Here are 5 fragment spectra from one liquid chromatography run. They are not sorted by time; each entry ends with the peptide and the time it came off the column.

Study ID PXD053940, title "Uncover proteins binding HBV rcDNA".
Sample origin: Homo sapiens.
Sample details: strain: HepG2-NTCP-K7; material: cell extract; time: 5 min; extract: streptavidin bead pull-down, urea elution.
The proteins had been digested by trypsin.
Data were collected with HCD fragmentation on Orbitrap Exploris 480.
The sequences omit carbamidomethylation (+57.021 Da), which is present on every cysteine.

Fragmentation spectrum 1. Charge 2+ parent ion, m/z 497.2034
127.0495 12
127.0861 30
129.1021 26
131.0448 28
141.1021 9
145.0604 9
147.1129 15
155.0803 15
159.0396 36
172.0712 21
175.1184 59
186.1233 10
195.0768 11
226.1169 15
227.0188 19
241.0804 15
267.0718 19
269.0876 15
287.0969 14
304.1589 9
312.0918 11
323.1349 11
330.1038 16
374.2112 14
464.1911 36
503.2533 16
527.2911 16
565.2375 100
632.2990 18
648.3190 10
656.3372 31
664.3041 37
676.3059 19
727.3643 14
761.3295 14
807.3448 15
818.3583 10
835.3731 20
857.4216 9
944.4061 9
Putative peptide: (+43.01)-DGNVTCER (fairly high, 90%)
Fragment matches: {"y4": 565.2375, "y1": 175.1184, "y5": 664.3041, "y3": 464.1911, "b1": 159.0396, "a1": 131.0448, "internal GN": 172.0712, "y7": 835.3731, "b3": 330.1038, "y6-NH3": 761.3295, "b3-H2O": 312.0918, "y2": 304.1589}
Retention time: 16.7 min

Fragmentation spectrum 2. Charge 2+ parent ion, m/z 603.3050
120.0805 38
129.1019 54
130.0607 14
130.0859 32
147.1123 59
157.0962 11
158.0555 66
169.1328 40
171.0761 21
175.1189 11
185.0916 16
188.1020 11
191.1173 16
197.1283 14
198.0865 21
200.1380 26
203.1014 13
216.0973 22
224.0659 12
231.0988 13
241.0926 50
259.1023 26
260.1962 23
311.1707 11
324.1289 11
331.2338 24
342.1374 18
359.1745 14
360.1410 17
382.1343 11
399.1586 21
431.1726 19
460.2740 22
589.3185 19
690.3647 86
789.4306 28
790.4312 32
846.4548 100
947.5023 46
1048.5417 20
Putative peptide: (+43.01)-NTTGVTEEALK (fairly high, 90%)
Fragment matches: {"y8": 846.4548, "y6": 690.3647, "b1": 158.0555, "y1": 147.1123, "y1-H2O": 129.1019, "b2-H2O": 241.0926, "y9": 947.5023, "y1-NH3": 130.0859, "y7": 789.4306, "b2": 259.1023, "y3": 331.2338, "y2": 260.1962, "y4": 460.2740, "b4-H2O": 399.1586, "y10": 1048.5417, "y5": 589.3185, "internal TEEA": 431.1726, "b3-H2O": 342.1374, "internal TEE": 360.1410, "internal TT-H2O": 185.0916, "a1": 130.0607, "internal TT": 203.1014, "internal TE": 231.0988, "internal GV": 157.0962}
Retention time: 34.7 min

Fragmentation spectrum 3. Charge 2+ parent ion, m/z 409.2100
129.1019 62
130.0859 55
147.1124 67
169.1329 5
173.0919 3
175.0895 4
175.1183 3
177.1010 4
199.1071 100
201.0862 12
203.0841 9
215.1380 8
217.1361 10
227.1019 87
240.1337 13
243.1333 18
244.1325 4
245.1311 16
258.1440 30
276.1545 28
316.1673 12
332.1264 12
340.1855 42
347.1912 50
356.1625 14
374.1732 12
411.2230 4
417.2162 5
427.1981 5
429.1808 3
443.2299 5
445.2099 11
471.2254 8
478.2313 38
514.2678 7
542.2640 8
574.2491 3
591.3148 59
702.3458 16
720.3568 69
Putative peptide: PELMAEK (high, 99%)
Fragment matches: {"a2": 199.1071, "b2": 227.1019, "y6": 720.3568, "y1": 147.1124, "y1-H2O": 129.1019, "y5": 591.3148, "y1-NH3": 130.0859, "y3": 347.1912, "b3": 340.1855, "y4": 478.2313, "y2-H2O": 258.1440, "y2": 276.1545, "internal EL": 243.1333, "y6-H2O": 702.3458, "internal LM": 245.1311, "internal ELM-H2O": 356.1625, "internal ELM": 374.1732, "internal AE": 201.0862, "internal MAE": 332.1264, "internal LMA": 316.1673, "internal ELMA": 445.2099, "internal LM-CO": 217.1361, "internal MA": 203.0841, "b4": 471.2254, "b5": 542.2640, "internal EL-CO": 215.1380, "a5": 514.2678, "a4": 443.2299, "internal MA-CO": 175.0895, "internal AE-CO": 173.0919}
Retention time: 42.5 min

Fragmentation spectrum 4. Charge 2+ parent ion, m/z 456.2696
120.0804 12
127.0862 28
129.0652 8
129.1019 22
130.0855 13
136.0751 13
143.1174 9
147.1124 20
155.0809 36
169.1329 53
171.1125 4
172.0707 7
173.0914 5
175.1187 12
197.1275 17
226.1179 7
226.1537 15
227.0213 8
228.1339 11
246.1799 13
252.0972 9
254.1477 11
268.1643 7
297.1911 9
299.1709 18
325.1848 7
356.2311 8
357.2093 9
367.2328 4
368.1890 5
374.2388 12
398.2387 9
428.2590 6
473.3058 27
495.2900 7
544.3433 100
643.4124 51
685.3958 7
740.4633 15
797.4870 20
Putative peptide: (+43.01)-AGPVAVQVK (fairly high, 90%)
Fragment matches: {"y5": 544.3433, "internal PV-CO": 169.1329, "y6": 643.4124, "internal GP": 155.0809, "internal GP-CO": 127.0862, "y4": 473.3058, "y1-H2O": 129.1019, "y1": 147.1124, "y8": 797.4870, "internal AVQ": 299.1709, "internal PV": 197.1275, "y7": 740.4633, "y1-NH3": 130.0855, "y2": 246.1799, "y3": 374.2388, "internal VQ": 228.1339, "internal GPV": 254.1477, "internal VAVQ": 398.2387, "internal VA-CO": 143.1174, "y3-NH3": 357.2093, "b2": 172.0707, "internal GPVA": 325.1848, "internal PVAVQ": 495.2900, "internal PVA": 268.1643, "b4": 368.1890, "internal PVAV": 367.2328, "internal VA": 171.1125}
Retention time: 32.3 min

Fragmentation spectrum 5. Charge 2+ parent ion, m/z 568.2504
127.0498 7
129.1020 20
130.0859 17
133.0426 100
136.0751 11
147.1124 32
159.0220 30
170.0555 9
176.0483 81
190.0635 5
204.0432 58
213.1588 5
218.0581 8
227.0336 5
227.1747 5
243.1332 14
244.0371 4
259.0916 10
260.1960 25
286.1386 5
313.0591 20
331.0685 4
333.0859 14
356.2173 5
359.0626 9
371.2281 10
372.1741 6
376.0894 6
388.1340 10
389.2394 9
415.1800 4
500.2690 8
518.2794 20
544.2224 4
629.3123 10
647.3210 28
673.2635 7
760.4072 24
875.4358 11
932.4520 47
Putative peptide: (+43.01)-CGDLEEELK (fairly high, 90%)
Fragment matches: {"imm C(cam)": 133.0426, "a1": 176.0483, "b1": 204.0432, "y8": 932.4520, "y1": 147.1124, "y5": 647.3210, "y2": 260.1960, "y6": 760.4072, "y4": 518.2794, "y1-H2O": 129.1020, "y1-NH3": 130.0859, "internal LE": 243.1332, "y7": 875.4358, "internal EE": 259.0916, "y5-H2O": 629.3123, "y3-H2O": 371.2281, "internal EEE": 388.1340, "y3": 389.2394, "y4-H2O": 500.2690, "b3": 376.0894, "internal LEE": 372.1741, "internal GDL": 286.1386, "internal GDLE": 415.1800}
Retention time: 48.2 min